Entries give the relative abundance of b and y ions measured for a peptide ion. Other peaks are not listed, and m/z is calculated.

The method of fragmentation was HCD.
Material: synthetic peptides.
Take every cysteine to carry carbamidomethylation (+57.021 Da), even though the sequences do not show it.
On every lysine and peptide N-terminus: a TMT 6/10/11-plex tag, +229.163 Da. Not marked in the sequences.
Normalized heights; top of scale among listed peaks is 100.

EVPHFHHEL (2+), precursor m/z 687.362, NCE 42
132.102 [3] [y1]
346.700 [29] [b4(2+)]
359.213 [65] [b1]
398.203 [31] [y3]
420.234 [6] [b5(2+)]
458.281 [100] [b2]
488.764 [8] [b6(2+)]
535.262 [6] [y4]
555.334 [19] [b3]
557.293 [3] [b7(2+)]
621.815 [2] [b8(2+)]
682.331 [2] [y5]
692.393 [55] [b4]
819.390 [2] [y6]
839.461 [28] [b5]
916.442 [3] [y7]
976.520 [6] [b6]

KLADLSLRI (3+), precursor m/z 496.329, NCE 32
132.102 [4] [y1]
288.203 [2] [y2]
294.218 [17] [b1(2+)]
350.760 [14] [b2(2+)]
386.278 [15] [b3(2+)]
401.287 [1] [y3]
443.792 [100] [b4(2+)]
488.319 [15] [y4]
500.334 [16] [b5(2+)]
543.850 [52] [b6(2+)]
600.392 [17] [b7(2+)]
601.403 [42] [y5]
716.430 [7] [y6]
787.467 [6] [y7]
900.551 [5] [y8]

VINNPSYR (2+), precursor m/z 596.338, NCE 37
175.119 [73] [y1]
329.239 [61] [b1]
338.182 [9] [y2]
425.214 [2] [y3]
442.323 [30] [b2]
522.267 [32] [y4]
556.366 [46] [b3]
636.310 [13] [y5]
670.409 [100] [b4]
750.353 [30] [y6]
767.461 [4] [b5]
854.493 [32] [b6]
863.437 [72] [y7]

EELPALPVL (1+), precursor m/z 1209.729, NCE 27
328.223 [6] [y3]
359.213 [2] [b1]
441.307 [1] [y4]
488.255 [10] [b2]
601.339 [40] [b3]
609.397 [9] [y6]
698.392 [3] [b4]
722.481 [2] [y7]
769.429 [24] [b5]
882.513 [100] [b6]
979.566 [2] [b7]
1078.635 [9] [b8]

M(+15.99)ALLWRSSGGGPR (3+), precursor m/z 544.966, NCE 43
175.119 [48] [y1]
272.172 [17] [y2]
329.193 [8] [y3]
377.206 [8] [b1]
386.215 [9] [y4]
387.204 [8] [y8(2+)]
443.236 [32] [y5]
448.243 [21] [b2]
480.244 [10] [y9(2+)]
530.268 [39] [y6]
536.786 [8] [y10(2+)]
561.327 [21] [b3]
593.328 [23] [y11(2+)]
617.300 [100] [y7]
628.847 [83] [y12(2+)]
652.853 [4] [b10(2+)]
674.411 [10] [b4]
681.364 [5] [b11(2+)]
773.401 [3] [y8]
959.481 [3] [y9]
1256.686 [2] [y12]

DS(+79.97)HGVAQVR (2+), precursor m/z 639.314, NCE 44
175.119 [100] [y1]
274.187 [8] [y2]
345.197 [88] [b1]
353.642 [10] [b4(2+)]
402.246 [7] [y3]
403.176 [6] [b5(2+)]
473.283 [24] [y4]
572.352 [8] [y5]
629.373 [50] [y6]
766.432 [40] [y7]

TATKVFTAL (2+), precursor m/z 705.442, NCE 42
132.102 [6] [y1]
203.139 [7] [y2]
304.187 [2] [y3]
331.218 [61] [b1]
402.255 [44] [b2]
430.784 [100] [b4(2+)]
480.318 [81] [b5(2+)]
503.303 [37] [b3]
553.852 [77] [b6(2+)]
604.376 [48] [b7(2+)]
639.895 [12] [b8(2+)]
860.561 [7] [b4]
907.581 [7] [y6]
959.629 [4] [b5]
1008.629 [6] [y7]
1079.666 [8] [y8]
1106.697 [2] [b6]
1207.745 [1] [b7]

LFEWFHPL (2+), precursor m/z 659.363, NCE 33
229.155 [100] [y2]
257.145 [2] [y4(2+)]
343.254 [6] [b1]
366.214 [8] [y3]
490.323 [4] [b2]
545.290 [23] [b6(2+)]
593.816 [2] [b7(2+)]
619.365 [20] [b3]
805.445 [35] [b4]
952.513 [69] [b5]
1089.572 [20] [b6]

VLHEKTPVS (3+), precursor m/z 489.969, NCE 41
106.050 [1] [y1]
205.118 [3] [y2]
290.194 [32] [b3(2+)]
302.171 [6] [y3]
329.239 [40] [b1]
354.716 [18] [b4(2+)]
403.219 [1] [y4]
442.323 [100] [b2]
533.345 [15] [b5(2+)]
579.382 [21] [b3]
583.869 [5] [b6(2+)]
708.424 [8] [b4]
760.477 [2] [y5]
889.519 [1] [y6]